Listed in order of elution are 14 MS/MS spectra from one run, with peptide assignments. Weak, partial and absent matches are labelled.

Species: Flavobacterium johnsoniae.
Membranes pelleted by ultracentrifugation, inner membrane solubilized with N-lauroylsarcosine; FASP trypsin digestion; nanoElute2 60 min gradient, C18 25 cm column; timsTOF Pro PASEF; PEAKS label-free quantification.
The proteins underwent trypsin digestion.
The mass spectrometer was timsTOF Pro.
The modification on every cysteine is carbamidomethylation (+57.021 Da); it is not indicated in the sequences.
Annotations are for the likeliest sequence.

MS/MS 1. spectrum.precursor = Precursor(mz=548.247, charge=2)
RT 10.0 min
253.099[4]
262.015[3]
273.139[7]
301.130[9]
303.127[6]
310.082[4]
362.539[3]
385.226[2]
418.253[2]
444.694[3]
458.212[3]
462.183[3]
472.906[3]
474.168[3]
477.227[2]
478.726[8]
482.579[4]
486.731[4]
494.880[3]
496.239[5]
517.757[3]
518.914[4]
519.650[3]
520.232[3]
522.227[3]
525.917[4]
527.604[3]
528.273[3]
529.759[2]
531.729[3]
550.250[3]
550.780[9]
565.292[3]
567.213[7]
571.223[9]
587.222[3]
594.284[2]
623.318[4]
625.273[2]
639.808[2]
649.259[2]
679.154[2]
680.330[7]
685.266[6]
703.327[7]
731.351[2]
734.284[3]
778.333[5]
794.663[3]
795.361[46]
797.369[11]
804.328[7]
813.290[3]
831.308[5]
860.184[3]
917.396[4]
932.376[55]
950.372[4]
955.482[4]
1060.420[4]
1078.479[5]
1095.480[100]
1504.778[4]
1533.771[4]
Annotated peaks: 1095.48 -> p | 795.36 -> y7 | 301.13 -> b2 | 680.33 -> y6 | 273.14 -> a2 | 778.33 -> y7-NH3 | 831.31 -> b7-NH3 | 623.32 -> y5 | 587.22 -> b5 | 734.28 -> b6
Match: YHDGNFNTK
Confidence: high
Not ruled out: none in contention

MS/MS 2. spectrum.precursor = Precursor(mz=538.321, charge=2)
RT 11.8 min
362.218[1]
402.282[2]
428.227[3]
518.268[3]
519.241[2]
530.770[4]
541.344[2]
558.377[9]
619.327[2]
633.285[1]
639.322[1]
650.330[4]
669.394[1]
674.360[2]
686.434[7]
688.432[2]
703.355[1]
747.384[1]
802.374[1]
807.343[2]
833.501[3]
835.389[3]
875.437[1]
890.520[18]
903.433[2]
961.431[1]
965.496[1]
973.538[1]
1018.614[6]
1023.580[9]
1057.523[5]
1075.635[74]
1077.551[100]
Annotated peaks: 1075.64 -> p | 890.52 -> y8 | 558.38 -> y5 | 686.43 -> y6 | 1018.61 -> y9 | 518.27 -> b5 | 833.50 -> y7 | 402.28 -> y3 | 674.36 -> b7 | 541.34 -> y5-NH3 | 669.39 -> y6-NH3
Match: GKGFQGVVKR
Confidence: high
Not ruled out: none in contention
Likely interfering peptide: VGDRPGGYTR [z=2] - 428.23 -> b4 | 639.32 -> b7 | 650.33 -> y6 | 903.43 -> b9

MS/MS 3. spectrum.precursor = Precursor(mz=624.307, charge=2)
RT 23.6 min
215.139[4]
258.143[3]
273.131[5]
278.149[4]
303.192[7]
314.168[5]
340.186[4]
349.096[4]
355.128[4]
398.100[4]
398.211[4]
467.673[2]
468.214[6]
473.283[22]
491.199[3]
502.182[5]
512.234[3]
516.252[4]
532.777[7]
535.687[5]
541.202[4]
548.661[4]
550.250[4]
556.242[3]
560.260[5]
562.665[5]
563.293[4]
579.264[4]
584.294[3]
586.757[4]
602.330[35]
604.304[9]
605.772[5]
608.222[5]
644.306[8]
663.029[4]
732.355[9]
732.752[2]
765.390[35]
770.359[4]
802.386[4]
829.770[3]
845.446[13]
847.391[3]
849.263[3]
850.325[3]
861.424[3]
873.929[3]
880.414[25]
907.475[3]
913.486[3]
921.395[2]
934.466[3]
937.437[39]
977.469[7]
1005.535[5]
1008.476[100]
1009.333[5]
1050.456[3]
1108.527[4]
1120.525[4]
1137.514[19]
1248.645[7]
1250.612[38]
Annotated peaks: 845.45 -> y7 | 604.30 -> y5 | 732.36 -> y6 | 644.31 -> b6 | 516.25 -> b5
Match: AAEMLQVSDQR
Confidence: fairly high
Not ruled out: none in contention

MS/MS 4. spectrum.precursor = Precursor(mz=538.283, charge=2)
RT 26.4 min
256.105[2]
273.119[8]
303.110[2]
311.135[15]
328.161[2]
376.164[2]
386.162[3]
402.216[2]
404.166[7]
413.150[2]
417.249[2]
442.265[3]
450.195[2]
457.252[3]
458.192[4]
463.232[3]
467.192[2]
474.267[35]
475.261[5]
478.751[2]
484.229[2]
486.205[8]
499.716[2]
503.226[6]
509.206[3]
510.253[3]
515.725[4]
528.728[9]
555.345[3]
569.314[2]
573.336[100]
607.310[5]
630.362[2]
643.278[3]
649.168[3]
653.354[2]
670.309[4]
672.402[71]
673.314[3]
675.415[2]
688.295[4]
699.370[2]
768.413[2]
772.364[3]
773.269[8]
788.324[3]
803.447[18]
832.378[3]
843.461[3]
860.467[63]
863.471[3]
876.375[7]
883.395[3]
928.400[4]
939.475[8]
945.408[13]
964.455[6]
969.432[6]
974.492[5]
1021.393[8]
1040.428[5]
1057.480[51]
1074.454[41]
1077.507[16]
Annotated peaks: 573.34 -> y5 | 672.40 -> y6 | 860.47 -> y8 | 474.27 -> y4 | 803.45 -> y7 | 273.12 -> b3 | 486.21 -> b5-NH3 | 404.17 -> b4 | 503.23 -> b5 | 974.49 -> y9 | 417.25 -> y3 | 303.11 -> internal NGM | 478.75 -> y9-H2O++ | 376.16 -> a4
Match: TNGMVVGIER
Confidence: high
Not ruled out: none in contention

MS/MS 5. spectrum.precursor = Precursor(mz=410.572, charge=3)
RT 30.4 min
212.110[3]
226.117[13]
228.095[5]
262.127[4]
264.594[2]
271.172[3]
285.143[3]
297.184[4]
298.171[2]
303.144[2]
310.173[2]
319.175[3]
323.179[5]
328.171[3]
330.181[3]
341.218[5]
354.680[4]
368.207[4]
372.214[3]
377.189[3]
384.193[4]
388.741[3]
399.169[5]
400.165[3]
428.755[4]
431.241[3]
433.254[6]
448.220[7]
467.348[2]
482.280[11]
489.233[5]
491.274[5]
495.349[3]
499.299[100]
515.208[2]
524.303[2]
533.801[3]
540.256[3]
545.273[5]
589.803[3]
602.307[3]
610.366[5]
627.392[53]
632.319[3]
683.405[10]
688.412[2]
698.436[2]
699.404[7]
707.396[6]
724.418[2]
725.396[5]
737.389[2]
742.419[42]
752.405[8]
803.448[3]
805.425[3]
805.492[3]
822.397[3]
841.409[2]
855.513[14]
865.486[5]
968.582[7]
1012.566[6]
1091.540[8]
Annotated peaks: 499.30 -> y4 | 627.39 -> y5 | 742.42 -> y6 | 855.51 -> y7 | 482.28 -> y4-NH3 | 968.58 -> y8 | 341.22 -> internal NII | 610.37 -> y5-NH3 | 725.40 -> y6-NH3 | 271.17 -> y2-NH3 | 724.42 -> y6-H2O
Match: FNIIDKPNLR
Confidence: high
Not ruled out: none in contention

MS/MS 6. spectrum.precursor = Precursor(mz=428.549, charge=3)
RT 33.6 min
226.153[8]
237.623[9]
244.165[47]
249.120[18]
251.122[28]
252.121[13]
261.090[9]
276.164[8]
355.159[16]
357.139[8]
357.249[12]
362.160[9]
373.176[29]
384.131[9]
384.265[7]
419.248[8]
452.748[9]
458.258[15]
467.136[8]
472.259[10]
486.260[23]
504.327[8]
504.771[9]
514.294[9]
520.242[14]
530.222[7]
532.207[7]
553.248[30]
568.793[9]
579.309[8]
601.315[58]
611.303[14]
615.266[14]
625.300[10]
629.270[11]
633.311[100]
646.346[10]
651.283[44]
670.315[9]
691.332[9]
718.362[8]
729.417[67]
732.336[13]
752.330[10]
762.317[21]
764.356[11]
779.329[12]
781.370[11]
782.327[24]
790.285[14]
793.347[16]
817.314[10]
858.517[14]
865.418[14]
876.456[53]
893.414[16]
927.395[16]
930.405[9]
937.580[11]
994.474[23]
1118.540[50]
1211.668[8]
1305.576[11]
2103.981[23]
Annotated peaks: 729.42 -> y6 | 601.32 -> y5 | 1118.54 -> y9-H2O | 244.17 -> y2 | 486.26 -> internal KDEI | 249.12 -> a2 | 927.40 -> b7 | 520.24 -> internal FKDE | 357.25 -> y3 | 568.79 -> y9++ | 226.15 -> y2-H2O
Match: FEMFKDEIPK
Confidence: high
Not ruled out: none in contention

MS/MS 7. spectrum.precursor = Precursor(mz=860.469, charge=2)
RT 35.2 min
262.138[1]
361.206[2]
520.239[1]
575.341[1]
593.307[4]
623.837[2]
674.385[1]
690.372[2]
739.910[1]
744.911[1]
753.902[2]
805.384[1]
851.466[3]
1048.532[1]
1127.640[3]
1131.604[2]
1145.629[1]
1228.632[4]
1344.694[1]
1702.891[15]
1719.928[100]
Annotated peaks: 1719.93 -> p | 1228.63 -> b11-H2O | 593.31 -> b5 | 851.47 -> p-H2O++ | 1127.64 -> y10 | 361.21 -> y3 | 623.84 -> b11++ | 575.34 -> y5 | 805.38 -> b7 | 262.14 -> y2
Match: ELVNHPDIQVTLVDK
Confidence: fairly high
Not ruled out: none in contention

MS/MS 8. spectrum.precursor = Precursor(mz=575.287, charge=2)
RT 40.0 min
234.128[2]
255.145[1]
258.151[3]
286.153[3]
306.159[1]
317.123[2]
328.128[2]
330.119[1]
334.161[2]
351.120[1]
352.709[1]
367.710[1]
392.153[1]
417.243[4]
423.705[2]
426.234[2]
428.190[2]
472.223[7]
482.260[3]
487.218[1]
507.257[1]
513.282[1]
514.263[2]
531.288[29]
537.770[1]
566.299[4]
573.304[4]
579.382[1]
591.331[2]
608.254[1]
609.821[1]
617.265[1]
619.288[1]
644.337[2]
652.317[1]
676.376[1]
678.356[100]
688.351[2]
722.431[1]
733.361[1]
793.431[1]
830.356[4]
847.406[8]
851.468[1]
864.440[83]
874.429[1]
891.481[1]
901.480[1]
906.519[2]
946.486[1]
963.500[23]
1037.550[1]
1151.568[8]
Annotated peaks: 678.36 -> y5 | 864.44 -> y6 | 531.29 -> y4 | 963.50 -> y7 | 847.41 -> y6-NH3 | 472.22 -> b4 | 417.24 -> y3 | 286.15 -> internal VW | 482.26 -> y7++ | 514.26 -> y4-NH3 | 619.29 -> b5 | 946.49 -> y7-NH3 | 537.77 -> y8-H2O++ | 513.28 -> y4-H2O
Match: GEVWFNELR
Confidence: high
Not ruled out: none in contention

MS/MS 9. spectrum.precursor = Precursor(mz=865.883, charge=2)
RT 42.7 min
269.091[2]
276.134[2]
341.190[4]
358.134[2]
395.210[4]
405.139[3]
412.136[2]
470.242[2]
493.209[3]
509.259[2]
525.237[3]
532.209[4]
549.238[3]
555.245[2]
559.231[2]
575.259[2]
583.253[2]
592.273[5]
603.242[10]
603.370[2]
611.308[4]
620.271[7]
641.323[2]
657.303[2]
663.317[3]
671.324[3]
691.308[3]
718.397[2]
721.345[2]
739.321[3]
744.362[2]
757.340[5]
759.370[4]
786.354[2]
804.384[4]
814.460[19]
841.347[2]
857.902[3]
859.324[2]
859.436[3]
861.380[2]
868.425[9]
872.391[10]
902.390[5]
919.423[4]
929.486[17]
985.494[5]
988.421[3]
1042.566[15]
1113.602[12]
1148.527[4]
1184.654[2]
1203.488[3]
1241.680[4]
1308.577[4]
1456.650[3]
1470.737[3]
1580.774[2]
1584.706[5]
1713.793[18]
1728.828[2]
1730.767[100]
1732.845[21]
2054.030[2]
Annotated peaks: 1730.77 -> p | 872.39 -> y7 | 1148.53 -> y9 | 1308.58 -> y10 | 341.19 -> y3 | 988.42 -> b8 | 276.13 -> b3 | 470.24 -> y4
Match: FAGFCYIESWEHGK
Confidence: fairly high
Not ruled out: none in contention

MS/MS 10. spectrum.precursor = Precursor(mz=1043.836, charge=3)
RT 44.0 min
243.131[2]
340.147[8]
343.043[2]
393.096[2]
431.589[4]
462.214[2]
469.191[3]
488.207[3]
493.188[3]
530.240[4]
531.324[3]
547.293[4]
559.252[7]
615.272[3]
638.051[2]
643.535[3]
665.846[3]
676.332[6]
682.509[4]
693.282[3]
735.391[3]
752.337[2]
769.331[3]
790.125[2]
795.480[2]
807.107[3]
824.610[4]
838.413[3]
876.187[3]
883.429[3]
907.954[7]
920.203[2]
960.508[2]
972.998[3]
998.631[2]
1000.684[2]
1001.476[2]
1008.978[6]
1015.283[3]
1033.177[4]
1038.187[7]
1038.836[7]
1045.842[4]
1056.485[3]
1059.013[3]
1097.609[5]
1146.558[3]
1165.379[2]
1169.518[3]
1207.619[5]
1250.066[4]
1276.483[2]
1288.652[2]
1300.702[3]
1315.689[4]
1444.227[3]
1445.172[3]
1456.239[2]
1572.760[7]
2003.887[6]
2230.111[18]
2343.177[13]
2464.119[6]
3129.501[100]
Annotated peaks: 2230.11 -> y20 | 2343.18 -> y21 | 340.15 -> b3-H2O | 907.95 -> y16++ | 1038.19 -> p-NH3+++ | 1207.62 -> y22++ | 547.29 -> y5 | 769.33 -> b8-H2O | 1444.23 -> y27++ | 469.19 -> b4-H2O | 1146.56 -> b22++ | 838.41 -> y7 | 1169.52 -> b12-H2O | 615.27 -> b6 | 1001.48 -> y8 | 243.13 -> b2
Match: ELDEAGTALDATKPFVGNADLYYQSDVAR
Confidence: fairly high
Not ruled out: none in contention

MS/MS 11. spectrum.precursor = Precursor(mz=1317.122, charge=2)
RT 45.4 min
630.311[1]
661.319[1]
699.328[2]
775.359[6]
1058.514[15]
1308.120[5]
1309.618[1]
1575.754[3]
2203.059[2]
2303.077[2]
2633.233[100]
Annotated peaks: 2633.23 -> p | 1058.51 -> y10 | 775.36 -> y7 | 1308.12 -> p-H2O++ | 1575.75 -> b16 | 2203.06 -> y22 | 699.33 -> b8-H2O | 661.32 -> y6 | 630.31 -> b7
Match: DLTTAGASASDIMNNIPSVNVDQDGK
Confidence: low
Not ruled out: none in contention

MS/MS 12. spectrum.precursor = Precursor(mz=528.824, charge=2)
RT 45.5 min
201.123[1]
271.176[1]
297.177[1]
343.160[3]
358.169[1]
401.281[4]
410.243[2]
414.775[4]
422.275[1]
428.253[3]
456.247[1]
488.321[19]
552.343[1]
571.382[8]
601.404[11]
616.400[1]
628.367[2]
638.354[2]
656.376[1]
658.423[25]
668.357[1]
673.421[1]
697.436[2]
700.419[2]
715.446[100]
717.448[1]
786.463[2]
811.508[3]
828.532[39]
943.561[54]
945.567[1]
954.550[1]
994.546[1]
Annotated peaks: 715.45 -> y7 | 943.56 -> y9 | 828.53 -> y8 | 658.42 -> y6 | 488.32 -> y4 | 601.40 -> y5 | 414.78 -> y8++ | 811.51 -> y8-NH3 | 343.16 -> internal DIGG | 428.25 -> a5 | 638.35 -> b7-H2O | 697.44 -> y7-H2O | 201.12 -> a2 | 456.25 -> b5 | 271.18 -> y2-NH3
Match: IDIGGISLIR
Confidence: high
Not ruled out: none in contention

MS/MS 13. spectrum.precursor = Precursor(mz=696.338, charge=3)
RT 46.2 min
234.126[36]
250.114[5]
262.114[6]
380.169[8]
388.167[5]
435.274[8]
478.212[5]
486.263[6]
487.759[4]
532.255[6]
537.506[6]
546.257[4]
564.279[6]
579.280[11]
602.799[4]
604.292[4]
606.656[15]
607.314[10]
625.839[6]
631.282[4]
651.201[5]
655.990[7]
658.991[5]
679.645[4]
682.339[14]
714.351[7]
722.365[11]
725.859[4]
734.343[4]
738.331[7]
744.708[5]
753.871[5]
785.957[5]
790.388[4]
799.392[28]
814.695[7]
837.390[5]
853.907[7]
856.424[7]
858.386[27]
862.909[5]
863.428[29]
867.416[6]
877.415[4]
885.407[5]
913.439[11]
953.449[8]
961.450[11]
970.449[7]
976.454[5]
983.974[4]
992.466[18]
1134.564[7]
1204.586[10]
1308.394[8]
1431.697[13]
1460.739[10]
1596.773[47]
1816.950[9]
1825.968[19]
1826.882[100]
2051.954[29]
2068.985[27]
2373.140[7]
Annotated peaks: 1596.77 -> y13 | 234.13 -> a2 | 1431.70 -> y12-H2O | 913.44 -> y15++ | 607.31 -> y5 | 435.27 -> y3 | 953.45 -> b8 | 1134.56 -> y9 | 853.91 -> y14-H2O++ | 262.11 -> b2 | 486.26 -> y8++ | 862.91 -> y14++ | 790.39 -> y13-NH3++
Match: NFTQFSDLYIHNGDFLR
Confidence: fairly high
Not ruled out: none in contention

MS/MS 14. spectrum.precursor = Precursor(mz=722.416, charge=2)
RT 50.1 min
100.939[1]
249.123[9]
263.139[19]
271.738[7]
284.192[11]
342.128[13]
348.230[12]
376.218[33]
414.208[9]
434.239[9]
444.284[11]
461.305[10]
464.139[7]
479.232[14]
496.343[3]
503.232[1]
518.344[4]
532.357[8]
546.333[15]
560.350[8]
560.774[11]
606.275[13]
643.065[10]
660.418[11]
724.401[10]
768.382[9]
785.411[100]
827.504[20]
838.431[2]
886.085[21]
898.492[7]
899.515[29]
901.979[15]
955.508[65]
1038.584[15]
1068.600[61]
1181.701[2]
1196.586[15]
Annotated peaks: 785.41 -> y7 | 955.51 -> y9 | 1068.60 -> y10 | 376.22 -> b3 | 263.14 -> b2 | 546.33 -> b5 | 342.13 -> internal PED | 348.23 -> a3 | 768.38 -> y7-NH3 | 898.49 -> y8 | 1181.70 -> y11
Match: YVLLGIPEDIGVR
Confidence: fairly high
Not ruled out: none in contention